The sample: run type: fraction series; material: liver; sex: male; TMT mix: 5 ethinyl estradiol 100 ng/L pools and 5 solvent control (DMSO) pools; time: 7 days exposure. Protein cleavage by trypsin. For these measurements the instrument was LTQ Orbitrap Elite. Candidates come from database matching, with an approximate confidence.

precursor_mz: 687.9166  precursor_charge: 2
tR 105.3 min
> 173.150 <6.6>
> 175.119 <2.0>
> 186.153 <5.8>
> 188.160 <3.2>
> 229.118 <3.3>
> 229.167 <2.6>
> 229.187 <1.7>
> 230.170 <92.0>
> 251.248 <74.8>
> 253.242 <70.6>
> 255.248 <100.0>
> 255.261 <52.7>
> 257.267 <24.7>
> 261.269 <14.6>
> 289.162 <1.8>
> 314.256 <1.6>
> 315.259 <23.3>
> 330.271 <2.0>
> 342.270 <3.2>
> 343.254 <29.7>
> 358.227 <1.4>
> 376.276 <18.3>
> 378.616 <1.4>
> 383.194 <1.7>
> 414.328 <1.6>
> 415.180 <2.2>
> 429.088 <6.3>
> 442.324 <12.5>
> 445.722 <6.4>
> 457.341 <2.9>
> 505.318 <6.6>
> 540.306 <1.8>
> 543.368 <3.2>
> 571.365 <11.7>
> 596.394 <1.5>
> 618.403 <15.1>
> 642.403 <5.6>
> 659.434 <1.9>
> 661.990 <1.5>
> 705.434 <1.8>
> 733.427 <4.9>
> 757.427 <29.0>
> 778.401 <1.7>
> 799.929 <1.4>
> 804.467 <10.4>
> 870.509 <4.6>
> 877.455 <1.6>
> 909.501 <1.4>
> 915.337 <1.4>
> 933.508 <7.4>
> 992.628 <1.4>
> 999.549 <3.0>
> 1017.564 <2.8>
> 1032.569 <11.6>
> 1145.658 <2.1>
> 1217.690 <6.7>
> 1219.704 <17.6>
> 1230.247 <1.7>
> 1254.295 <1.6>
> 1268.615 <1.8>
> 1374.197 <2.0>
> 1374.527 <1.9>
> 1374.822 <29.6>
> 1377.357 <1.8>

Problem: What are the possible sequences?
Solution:
1. [+229.1629]-IVEADLEK[+229.1629] - 99%

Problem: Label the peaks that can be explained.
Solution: intact tag (230.170) | a1 (315.259) | b1 (343.254) | y1 (376.276) | a2 (414.328) | internal-VEAD (415.180) | b2 (442.324) | y2 (505.318) | a3 (543.368) | b3 (571.365) | y3 (618.403) | b4 (642.403) | y4 (733.427) | b5 (757.427) | y5 (804.467) | b6 (870.509) | y6 (933.508) | b7 (999.549) | y7 (1032.569) | precursor (1374.822)

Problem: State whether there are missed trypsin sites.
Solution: No, none.

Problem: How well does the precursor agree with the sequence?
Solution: Calculation gives m/z 687.9159, hence an error of +1.1 ppm.